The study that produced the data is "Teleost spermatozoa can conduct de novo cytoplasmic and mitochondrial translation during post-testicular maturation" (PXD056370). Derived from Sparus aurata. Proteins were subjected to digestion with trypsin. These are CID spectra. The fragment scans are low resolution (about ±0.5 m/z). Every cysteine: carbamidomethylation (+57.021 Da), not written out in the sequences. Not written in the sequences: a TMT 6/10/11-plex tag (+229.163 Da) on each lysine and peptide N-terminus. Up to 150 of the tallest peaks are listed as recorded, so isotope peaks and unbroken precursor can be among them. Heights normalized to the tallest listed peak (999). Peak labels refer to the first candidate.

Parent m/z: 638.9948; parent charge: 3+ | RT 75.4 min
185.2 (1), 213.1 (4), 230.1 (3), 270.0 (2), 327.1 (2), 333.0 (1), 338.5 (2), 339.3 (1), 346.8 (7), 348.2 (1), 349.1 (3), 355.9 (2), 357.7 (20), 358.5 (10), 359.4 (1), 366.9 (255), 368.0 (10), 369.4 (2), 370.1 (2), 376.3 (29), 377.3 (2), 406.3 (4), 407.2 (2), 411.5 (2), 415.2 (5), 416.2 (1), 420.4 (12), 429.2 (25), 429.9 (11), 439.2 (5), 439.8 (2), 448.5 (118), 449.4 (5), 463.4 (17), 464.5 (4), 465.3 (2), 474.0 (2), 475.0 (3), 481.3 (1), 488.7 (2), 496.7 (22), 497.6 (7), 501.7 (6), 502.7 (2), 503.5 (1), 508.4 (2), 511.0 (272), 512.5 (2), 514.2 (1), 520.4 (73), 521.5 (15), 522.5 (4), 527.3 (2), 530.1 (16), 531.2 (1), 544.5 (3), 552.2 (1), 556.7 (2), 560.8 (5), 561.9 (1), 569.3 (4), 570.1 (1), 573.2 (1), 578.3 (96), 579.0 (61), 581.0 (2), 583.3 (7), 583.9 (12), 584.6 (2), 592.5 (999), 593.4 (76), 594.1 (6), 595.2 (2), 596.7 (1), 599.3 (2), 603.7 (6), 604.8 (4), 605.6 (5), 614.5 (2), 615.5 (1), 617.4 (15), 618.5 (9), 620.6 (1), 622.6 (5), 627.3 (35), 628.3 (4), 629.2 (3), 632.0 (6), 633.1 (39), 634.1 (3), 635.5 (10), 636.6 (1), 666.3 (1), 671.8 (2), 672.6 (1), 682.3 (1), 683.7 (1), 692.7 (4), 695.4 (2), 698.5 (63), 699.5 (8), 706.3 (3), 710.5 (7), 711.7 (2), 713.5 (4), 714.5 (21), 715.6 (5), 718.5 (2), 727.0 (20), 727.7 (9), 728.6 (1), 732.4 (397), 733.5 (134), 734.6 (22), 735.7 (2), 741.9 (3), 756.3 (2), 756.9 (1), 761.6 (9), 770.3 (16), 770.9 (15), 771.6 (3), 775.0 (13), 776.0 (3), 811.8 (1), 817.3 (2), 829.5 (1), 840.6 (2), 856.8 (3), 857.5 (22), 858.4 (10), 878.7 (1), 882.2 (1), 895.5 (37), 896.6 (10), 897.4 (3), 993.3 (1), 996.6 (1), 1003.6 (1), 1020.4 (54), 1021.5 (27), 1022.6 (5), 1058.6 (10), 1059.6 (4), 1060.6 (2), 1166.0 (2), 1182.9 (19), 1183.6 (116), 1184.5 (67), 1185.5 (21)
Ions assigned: [(376.3, "y1"), (520.4, "y3"), (732.4, "y5"), (366.9, "y5^2+"), (895.5, "y6"), (448.5, "y6^2+"), (857.5, "b6"), (429.2, "b6^2+"), (1020.4, "b7"), (511.0, "b7^2+"), (1183.6, "b8"), (592.5, "b8^2+"), (698.5, "b10^2+"), (727.0, "b11^2+"), (714.5, "y5-H2O"), (633.1, "precursor-H2O^3+"), (377.3, "y1 M+1"), (521.5, "y3 M+1"), (715.6, "y5-H2O M+1"), (733.5, "y5 M+1"), (858.4, "b6 M+1"), (896.6, "y6 M+1"), (1021.5, "b7 M+1"), (1184.5, "b8 M+1")]
Leading candidate: HGQGTFYYPDGSK - 0.99
Intensity explained: 77% | Bonds covered: 6 of 12 | Protein match: Radial spoke head 1 homolog (RSPH1, A0A671VCC6) | Protein's organism: Sparus aurata | Residues the ladder does not order: H1-F6, P9-D10